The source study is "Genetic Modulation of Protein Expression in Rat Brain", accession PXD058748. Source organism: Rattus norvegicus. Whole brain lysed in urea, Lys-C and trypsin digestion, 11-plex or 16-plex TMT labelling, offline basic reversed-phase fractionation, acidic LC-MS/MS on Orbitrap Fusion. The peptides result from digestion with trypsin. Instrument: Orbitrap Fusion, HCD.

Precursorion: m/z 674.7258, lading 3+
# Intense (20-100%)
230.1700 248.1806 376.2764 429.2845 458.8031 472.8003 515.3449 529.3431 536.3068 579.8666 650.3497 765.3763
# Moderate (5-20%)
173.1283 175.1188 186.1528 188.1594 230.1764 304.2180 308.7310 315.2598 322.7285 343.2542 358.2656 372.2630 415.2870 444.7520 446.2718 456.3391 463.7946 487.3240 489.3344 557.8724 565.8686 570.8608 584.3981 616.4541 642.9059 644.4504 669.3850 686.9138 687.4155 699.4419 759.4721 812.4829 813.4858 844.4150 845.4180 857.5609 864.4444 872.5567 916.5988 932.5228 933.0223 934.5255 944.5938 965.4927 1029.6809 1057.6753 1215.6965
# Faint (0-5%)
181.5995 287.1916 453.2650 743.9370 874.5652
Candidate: (tmt)-GK(tmt)VNSITVDNC(cam)K(tmt)
Chance of being right: 99%
Calculated mass: 2021.1548 Da | Error: +0.4 ppm | Matched intensity: 60% | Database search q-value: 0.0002 | Protein match: Adenylyl cyclase-associated protein 2 (Cap2, P52481) | Location: 368-379 | Organism: Rattus norvegicus | Observed mass: 2021.156 Da | Residues the ladder does not order: none
Assignments:
mz,ion
230.1700,tag ion
472.8003,b5(2+)
429.2845,b4(2+)
650.3497,y3
376.2764,y1
765.3763,y4
579.8666,b7(2+)
529.3431,b6(2+)
536.3068,y2
965.4927,y6
358.2656,y1-H2O
864.4444,y5
687.4155,b9(2+) 13C
686.9138,b9(2+)
570.8608,b7-H2O(2+)
857.5609,b4
322.7285,b2(2+)
944.5938,b5
644.4504,b2
463.7946,b5-H2O(2+)
1029.6809,a6
372.2630,b3(2+)
916.5988,a5
616.4541,a2
1057.6753,b6
743.9370,b10(2+)
287.1916,b1